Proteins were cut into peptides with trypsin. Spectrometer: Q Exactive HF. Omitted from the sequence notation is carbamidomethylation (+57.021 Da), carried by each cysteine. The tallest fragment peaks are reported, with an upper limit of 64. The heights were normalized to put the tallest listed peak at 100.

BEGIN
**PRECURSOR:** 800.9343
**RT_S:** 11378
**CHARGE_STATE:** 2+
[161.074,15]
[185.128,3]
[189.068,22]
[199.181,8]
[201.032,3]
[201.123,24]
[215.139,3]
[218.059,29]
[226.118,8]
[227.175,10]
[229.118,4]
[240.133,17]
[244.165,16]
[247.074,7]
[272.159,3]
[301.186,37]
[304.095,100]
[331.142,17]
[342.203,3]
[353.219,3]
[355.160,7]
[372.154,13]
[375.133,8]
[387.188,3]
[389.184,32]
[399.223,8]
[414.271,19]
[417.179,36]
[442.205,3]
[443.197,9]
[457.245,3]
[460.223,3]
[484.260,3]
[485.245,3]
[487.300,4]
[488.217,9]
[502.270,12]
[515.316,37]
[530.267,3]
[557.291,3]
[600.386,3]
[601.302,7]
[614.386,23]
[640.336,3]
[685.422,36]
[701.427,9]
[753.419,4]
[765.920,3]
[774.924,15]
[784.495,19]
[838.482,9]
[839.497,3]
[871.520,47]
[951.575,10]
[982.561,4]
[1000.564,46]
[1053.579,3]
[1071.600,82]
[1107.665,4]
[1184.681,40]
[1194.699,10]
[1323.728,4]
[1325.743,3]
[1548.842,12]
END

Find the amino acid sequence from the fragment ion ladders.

Converting the precursor at m/z 800.9343 (2+) to neutral mass gives 1599.854 Da.

For the y series, read from the C-terminus and start from water plus a proton (19.018):
y2 244.165: +225.147 = a gap, perhaps K + P
y3 301.186: +57.021 = G
y4 414.271: +113.085 = L/I
y5 515.316: +101.045 = T
y6 614.386: +99.070 = V
y7 685.422: +71.036 = A
y8 784.495: +99.073 = V
y9 871.520: +87.025 = S
y10 1000.564: +129.044 = E
y11 1071.600: +71.036 = A
y12 1184.681: +113.081 = L/I
Delta (MH+ - last y): 416.18 = residues left unassigned

Reading the b ions from the N-terminus, with a proton (1.007) as the start:
b2 189.068: +188.061 = a gap, perhaps G + M, or S + T
b3 304.095: +115.027 = D
b4 417.179: +113.084 = L/I
b5 530.267: +113.088 = L/I
b6 601.302: +71.035 = A

Together the steps give [gap 188.061]DLLAESVAVTLG[gap 225.147], with each open stretch written as its mass. L stands for leucine or isoleucine, which have the same mass.

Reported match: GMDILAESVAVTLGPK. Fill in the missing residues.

- GM: calculated 188.062, observed 188.061
- PK: calculated 225.148, observed 225.147
Peptide mass: 1599.854 Da (calculated).

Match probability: 0.99
Explained peaks:
m/z 244.165: y2
m/z 301.186: y3
m/z 414.271: y4
m/z 515.316: y5
m/z 614.386: y6
m/z 685.422: y7
m/z 784.495: y8
m/z 871.520: y9
m/z 1000.564: y10
m/z 1071.600: y11
m/z 1184.681: y12
m/z 189.068: b2
m/z 304.095: b3
m/z 417.179: b4
m/z 530.267: b5
m/z 601.302: b6
m/z 982.561: y10-H2O
m/z 161.074: a2
m/z 389.184: a4
m/z 502.270: a5
m/z 185.128: int(LA)
m/z 199.181: int(IL-CO)
m/z 201.123: int(VT)
m/z 215.139: int(TL)
m/z 227.175: int(IL)
m/z 229.118: int(DI)
m/z 247.074: int(MD)
m/z 272.159: int(AVT)
m/z 342.203: int(DIL)
m/z 387.188: int(AESV)